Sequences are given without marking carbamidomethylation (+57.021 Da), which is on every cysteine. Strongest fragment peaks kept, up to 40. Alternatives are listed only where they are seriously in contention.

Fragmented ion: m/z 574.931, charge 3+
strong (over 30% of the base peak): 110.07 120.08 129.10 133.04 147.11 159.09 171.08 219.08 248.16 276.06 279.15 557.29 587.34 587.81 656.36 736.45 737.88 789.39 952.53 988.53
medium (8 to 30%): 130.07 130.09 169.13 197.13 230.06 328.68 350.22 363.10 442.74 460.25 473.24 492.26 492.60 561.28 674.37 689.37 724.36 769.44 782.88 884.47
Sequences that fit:
1) CDSWWAKDSPLETK, probability 99%
Modified residues: only the fixed ones
Monoisotopic mass: 1721.7719 Da
Source protein: DNA-dependent protein kinase catalytic subunit (PRKDC, P78527)
Protein positions: 1629-1642
Taxon: Homo sapiens
Residues the ladder does not order: C1-D2, A6-K7, P10-E12
Explained peaks:
y1-H2O 129.10
y1-NH3 130.09
a1 133.04
y1 147.11
imm W 159.09
y2 248.16
b2 276.06
y6-H2O^2 328.68
b3 363.10
y5 587.34
y10^2 587.81
y6-H2O 656.36
y6 674.37
y12^2 724.36
y7 789.39
y9 988.53

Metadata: The sample under study is from Homo sapiens. Sample conditions: extract: whole proteome; method: triplex SILAC (light/medium/heavy), basic reversed-phase fractionation, Q Exactive; silac mix: light lenalidomide 1 uM, medium lenalidomide 10 uM, heavy DMSO; fraction: 04. Protease: trypsin. Fragmentation was done with HCD.